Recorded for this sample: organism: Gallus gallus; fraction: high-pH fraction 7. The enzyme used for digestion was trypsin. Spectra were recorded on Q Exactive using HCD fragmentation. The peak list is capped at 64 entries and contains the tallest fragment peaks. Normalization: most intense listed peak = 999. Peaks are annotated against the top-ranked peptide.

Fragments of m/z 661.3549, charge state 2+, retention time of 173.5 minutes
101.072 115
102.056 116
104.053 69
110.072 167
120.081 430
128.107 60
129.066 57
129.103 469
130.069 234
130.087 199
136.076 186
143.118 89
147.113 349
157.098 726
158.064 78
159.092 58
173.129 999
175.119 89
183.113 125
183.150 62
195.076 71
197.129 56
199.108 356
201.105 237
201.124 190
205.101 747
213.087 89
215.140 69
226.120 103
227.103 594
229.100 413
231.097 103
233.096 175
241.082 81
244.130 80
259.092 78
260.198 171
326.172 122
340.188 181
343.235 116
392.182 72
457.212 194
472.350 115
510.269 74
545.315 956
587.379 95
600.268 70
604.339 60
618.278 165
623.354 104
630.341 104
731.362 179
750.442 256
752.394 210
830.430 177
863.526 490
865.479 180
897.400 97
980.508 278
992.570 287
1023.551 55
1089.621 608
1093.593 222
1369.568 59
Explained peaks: 147.11 y1 +K, 260.20 y2 +L, 472.35 y4 +LV, 587.38 y5 +D, 750.44 y6 +Y, 863.53 y7 +L, 992.57 y8 +E, 1089.62 y9 +P, 545.32 y9²⁺, 233.10 b2 +TM, 129.10 y1-H2O, 130.09 y1-NH3, 205.10 a2, 340.19 internal PEL, 392.18 internal LYD, 618.28 internal PELYD, 731.36 internal PELYDL, 102.06 imm. E, 104.05 imm. M, 136.08 imm. Y
Top hit: TMPELYDLVLK
Certainty: near certain, 99%
Modifications: none | Matched intensity: 43% | Bond coverage: 8 of 10 | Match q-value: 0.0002 | Source protein: Alpha-L-fucosidase (FUCA1, A0A1L1RT92) | Position in protein: 151-161 | Protein's organism: Gallus gallus | Order taken from the database: T1-M2, L8-V9